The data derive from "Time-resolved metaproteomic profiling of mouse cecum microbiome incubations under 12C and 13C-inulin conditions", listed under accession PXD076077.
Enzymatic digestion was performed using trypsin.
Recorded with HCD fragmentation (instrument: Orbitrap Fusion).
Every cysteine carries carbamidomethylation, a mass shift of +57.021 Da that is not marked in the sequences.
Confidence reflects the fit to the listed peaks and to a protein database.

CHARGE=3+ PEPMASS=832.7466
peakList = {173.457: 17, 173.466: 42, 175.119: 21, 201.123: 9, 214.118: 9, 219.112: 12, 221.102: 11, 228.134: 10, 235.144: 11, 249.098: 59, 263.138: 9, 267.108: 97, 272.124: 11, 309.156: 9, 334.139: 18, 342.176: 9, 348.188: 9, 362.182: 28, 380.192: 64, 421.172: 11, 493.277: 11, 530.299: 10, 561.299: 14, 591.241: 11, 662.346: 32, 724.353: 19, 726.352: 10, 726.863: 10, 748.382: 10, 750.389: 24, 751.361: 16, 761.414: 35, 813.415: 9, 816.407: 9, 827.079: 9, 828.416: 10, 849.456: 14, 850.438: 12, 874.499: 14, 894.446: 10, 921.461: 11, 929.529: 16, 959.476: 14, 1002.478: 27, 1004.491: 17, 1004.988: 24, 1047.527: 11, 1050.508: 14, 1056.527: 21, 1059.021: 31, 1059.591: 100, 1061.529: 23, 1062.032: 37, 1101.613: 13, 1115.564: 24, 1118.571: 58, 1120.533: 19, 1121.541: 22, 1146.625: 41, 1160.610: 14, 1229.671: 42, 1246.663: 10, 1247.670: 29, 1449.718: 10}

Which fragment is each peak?
mz,ion
175.119,y1 +R
561.299,y5
662.346,y6 +T
761.414,y7 +V
874.499,y8 +I
1118.571,y10 +DE
1246.663,y11 +K
894.446,y15^2
1002.478,y17^2 +SE
1059.021,y18^2 +I
1115.564,y19^2 +I
267.108,b2 +EH
380.192,b3 +I
493.277,b4 +I
1050.508,y18-NH3^2
249.098,b2-H2O
362.182,b3-H2O
201.123,IS internal

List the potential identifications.
EHIISEYSQYKDEIVTGTVER - 0.99

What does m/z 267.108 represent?
Peak at m/z 267.108, assigned b2: the first 2 residues (EH), charge 1+.

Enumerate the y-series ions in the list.
y1, y5, y6, y7, y8, y10, y11, y15, y17, y18 and y19.

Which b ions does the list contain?
b2, b3 and b4.